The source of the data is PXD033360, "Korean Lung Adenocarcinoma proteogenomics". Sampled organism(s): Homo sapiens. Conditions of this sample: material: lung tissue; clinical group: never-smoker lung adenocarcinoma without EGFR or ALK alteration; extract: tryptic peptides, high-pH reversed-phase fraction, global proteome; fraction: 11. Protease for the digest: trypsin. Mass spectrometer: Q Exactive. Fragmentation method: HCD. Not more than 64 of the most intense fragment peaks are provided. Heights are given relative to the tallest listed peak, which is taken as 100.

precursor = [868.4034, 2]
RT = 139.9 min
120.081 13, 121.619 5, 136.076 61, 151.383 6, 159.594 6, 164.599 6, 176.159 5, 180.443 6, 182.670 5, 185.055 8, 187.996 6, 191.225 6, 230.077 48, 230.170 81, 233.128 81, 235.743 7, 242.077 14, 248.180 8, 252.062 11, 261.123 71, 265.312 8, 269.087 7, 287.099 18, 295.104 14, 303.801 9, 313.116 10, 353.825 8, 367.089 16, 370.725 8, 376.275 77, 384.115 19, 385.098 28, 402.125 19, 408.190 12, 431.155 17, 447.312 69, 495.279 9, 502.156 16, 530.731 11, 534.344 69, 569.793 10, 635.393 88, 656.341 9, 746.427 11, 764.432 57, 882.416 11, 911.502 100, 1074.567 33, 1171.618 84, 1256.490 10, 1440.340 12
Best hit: DNGDYPYFETSAK(+229.16) (near certain, 99%)
PTMs: a TMT 6/10/11-plex tag on K13
Chemical formula: C75[13C]4H111N16[15N]O27
Mass error: -1.0 ppm
Intensity explained: 79%
Bonds covered: 11 of 12
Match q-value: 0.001
Fragment matches:
| m/z | ion |
|---|---|
| 120.081 | imm F |
| 136.076 | imm Y |
| 230.077 | b2 |
| 230.170 | intact tag |
| 233.128 | internal YP-28 |
| 261.123 | internal YP |
| 269.087 | b3-18 |
| 287.099 | b3 |
| 376.275 | y1 |
| 384.115 | b4-18 |
| 385.098 | b4-17 |
| 402.125 | b4 |
| 408.190 | internal PYF |
| 447.312 | y2 |
| 534.344 | y3 |
| 635.393 | y4 |
| 746.427 | y5-18 |
| 764.432 | y5 |
| 911.502 | y6 |
| 1074.567 | y7 |
| 1171.618 | y8 |